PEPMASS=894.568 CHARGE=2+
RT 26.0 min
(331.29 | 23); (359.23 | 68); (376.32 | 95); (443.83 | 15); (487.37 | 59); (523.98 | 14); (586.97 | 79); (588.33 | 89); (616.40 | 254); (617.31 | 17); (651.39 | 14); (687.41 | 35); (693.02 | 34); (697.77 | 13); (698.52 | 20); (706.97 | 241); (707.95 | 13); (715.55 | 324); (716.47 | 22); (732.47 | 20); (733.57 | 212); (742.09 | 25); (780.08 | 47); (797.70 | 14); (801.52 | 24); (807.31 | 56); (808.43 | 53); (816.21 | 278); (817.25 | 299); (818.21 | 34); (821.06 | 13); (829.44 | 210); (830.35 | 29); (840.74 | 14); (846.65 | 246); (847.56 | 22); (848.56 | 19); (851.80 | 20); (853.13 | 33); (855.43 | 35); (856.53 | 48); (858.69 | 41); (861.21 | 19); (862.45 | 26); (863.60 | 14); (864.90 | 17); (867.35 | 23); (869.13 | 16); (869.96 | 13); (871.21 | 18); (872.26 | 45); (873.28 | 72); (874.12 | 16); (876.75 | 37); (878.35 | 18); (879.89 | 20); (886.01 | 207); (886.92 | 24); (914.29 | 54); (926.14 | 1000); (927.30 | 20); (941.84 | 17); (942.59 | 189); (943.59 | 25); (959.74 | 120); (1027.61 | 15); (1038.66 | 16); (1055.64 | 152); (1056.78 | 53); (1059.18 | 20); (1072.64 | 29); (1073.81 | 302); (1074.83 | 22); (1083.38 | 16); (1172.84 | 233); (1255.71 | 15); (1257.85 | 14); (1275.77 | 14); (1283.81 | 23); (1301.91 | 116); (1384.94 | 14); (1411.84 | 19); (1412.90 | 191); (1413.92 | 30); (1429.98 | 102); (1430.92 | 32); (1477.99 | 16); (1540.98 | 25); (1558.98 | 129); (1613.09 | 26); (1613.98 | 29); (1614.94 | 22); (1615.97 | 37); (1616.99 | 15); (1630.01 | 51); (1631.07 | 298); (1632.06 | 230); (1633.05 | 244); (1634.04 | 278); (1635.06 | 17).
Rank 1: [TMT6plex]-EQEVNILK[TMT6plex]K[TMT6plex]
Probability correct: 0.99
Not ruled out: none close
Calculated monoisotopic mass: 1787.1125 Da
Explained intensity: 37%
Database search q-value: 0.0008
Protein match: Myosin-9 (MYH9, P35579)
Position in protein: 1166-1174
Neutral mass: 1787.121 Da
Order not shown by the fragments: none
Assigned peaks: 376.32 = y1 +K[TMT6plex]; 733.57 = y2 +K[TMT6plex]; 846.65 = y3 +L; 959.74 = y4 +I; 1073.81 = y5 +N; 1172.84 = y6 +V; 586.97 = y6++; 1301.91 = y7 +E; 1429.98 = y8 +Q; 359.23 = b1 +[TMT6plex]-E; 487.37 = b2 +Q; 616.40 = b3 +E; 829.44 = b5 +VN; 942.59 = b6 +I; 1055.64 = b7 +L; 1412.90 = b8 +K[TMT6plex]; 1283.81 = y7-H2O; 331.29 = a1; 588.33 = a3; 687.41 = a4; 801.52 = a5; 617.31 = b3 isotope; 830.35 = b5 isotope; 847.56 = y3 isotope; 943.59 = b6 isotope; 1074.83 = y5 isotope; 1413.92 = b8 isotope; 1430.92 = y8 isotope

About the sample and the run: In terms of species, the sample is from Homo sapiens. Peptides were produced with trypsin as the protease. Instrument used: Orbitrap Fusion Lumos. Fragmentation used: CID. MS2 resolution: low (0.5 m/z tolerance).